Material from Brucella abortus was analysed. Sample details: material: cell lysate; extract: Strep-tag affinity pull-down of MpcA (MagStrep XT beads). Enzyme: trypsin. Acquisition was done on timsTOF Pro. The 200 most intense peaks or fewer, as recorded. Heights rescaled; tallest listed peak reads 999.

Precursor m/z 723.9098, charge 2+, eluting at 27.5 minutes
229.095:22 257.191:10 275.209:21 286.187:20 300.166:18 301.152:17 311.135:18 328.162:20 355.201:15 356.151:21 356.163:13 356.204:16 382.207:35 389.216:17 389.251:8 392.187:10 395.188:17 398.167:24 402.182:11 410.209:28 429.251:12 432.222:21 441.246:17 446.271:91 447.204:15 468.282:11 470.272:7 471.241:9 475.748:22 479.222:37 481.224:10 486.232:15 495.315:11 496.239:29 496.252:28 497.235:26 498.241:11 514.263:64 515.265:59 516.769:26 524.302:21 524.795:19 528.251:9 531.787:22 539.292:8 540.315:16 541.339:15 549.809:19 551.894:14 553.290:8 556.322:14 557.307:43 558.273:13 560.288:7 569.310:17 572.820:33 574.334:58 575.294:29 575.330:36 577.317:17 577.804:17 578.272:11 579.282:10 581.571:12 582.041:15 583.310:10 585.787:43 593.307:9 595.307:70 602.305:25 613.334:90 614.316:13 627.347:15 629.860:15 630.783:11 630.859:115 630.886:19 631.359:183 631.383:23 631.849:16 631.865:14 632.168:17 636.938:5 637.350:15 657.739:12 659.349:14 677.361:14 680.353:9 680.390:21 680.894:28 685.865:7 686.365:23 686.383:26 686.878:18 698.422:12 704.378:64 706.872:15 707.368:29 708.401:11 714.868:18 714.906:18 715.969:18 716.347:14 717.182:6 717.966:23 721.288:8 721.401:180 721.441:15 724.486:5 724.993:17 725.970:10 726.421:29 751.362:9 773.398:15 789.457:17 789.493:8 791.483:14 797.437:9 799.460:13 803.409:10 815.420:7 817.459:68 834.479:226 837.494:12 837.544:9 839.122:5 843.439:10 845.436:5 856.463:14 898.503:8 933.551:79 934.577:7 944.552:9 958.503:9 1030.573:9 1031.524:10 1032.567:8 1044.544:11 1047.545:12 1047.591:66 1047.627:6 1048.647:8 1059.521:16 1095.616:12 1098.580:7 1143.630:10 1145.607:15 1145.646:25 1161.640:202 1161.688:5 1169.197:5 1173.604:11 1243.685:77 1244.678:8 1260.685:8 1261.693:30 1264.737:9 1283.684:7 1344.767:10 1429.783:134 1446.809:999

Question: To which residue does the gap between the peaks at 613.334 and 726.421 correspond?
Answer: The gap comes to 113.087. The residue that fits is leucine or isoleucine (L/I), residue mass 113.084.

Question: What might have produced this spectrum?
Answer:
1) SVVNNVLFQGNKK [confident, 99%]

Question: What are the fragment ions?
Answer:
275.209 y2+
300.166 int(GNK)
328.162 int(VNN)
382.207 b4-H2O+
389.216 int(LFQ)
389.251 y3+
429.251 y4-NH3+
441.246 int(NNVL)
446.271 y4+
496.252 b5-H2O+
497.235 b5-NH3+
498.241 b5-NH3+ isotope
514.263 b5+
524.302 y9++
557.307 y5-NH3+
572.820 y10-NH3++
574.334 y5+
613.334 b6+
630.859 y11++
680.390 y12++
680.894 y12++ isotope
698.422 a7+
704.378 y6-NH3+
708.401 b7-H2O+
714.906 precursor-H2O++
721.401 y6+
726.421 b7+
817.459 y7-NH3+
834.479 y7+
856.463 b8-NH3+
933.551 y8+
1030.573 y9-NH3+
1047.591 y9+
1161.640 y10+
1243.685 y11-NH3+
1244.678 y11-NH3+ isotope
1260.685 y11+
1283.684 b12-NH3+
1446.809 precursor+

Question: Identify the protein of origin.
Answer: Outer membrane protein assembly factor BamA (bamA, Q57CY5), residues 107 to 119.

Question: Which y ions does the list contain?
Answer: y2, y3, y4, y5, y6, y7, y8, y9, y10, y11 and y12.

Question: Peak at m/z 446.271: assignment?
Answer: m/z: 446.271 | Ion: y4+ | Description: the last 4 residues (GNKK), charge 1+